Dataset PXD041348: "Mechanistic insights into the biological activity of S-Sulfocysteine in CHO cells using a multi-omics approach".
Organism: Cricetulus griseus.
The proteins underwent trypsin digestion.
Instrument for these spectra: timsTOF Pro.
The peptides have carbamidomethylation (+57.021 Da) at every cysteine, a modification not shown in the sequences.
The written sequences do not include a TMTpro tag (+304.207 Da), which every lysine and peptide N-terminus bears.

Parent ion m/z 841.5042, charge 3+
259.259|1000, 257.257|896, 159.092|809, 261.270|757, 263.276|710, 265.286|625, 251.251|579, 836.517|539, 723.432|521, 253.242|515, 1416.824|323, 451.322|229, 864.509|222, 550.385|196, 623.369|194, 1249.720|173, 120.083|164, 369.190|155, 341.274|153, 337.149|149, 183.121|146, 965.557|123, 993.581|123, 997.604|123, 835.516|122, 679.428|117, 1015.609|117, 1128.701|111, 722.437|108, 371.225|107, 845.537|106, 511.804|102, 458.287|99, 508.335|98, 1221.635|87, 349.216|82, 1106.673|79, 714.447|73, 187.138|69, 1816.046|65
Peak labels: 451.322 [y1 +K] | 508.335 [y2 +G] | 623.369 [y3 +D] | 722.437 [y4 +V] | 835.516 [y5 +L] | 993.581 [y7 +SA] | 1106.673 [y8 +I] | 845.537 [b5] | 1416.824 [b11] | 714.447 [b4-H2O] | 1015.609 [b7-H2O] | 1128.701 [b8-H2O]
Possible peptides:
1. INLSLSTLGNVISALVDGK: 0.90
PTMs: only the fixed ones
Chemical formula: C100[13C]14H198N24[15N]4O34
Monoisotopic mass: 2521.4976 Da
Mass error: -2.7 ppm
Matched intensity: 15%
Bond coverage: 8 of 18
Observed mass: 2521.491 Da